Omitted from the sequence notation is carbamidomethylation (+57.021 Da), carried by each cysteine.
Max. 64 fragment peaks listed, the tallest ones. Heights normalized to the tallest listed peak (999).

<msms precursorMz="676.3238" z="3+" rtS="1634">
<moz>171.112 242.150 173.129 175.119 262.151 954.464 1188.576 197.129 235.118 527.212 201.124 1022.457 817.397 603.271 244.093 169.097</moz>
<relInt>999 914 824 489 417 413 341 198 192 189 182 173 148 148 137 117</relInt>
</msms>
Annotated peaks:
m/z 175.12: y1+ +R
m/z 262.15: y2+ +S
m/z 603.27: y5+ +PDE
m/z 817.40: y7+ +LT
m/z 954.46: y8+ +H
m/z 1188.58: y10+ +PH
m/z 171.11: b2+ +LG
m/z 242.15: b3+ +A
m/z 169.10: int(AP)
m/z 235.12: int(PH)
m/z 244.09: int(EN)
m/z 527.21: int(PAEND)
Possible identities:
1) LGAAPAENDPHHLTPDESR	highly likely, 90%
Elemental formula: C85H131N27O31
Monoisotopic mass: 2025.9504 Da
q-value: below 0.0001
Neutral mass: 2025.950 Da
Order not shown by the fragments: L1-G2, A4-D9, P10-H11, L13-T14, P15-E17

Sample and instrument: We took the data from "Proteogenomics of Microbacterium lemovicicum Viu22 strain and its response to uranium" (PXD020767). The sample material stems from Microbacterium sp. LEw-1055. Sample conditions: strain: Viu22. Digestion protease: trypsin. Instrument used: Q Exactive HF.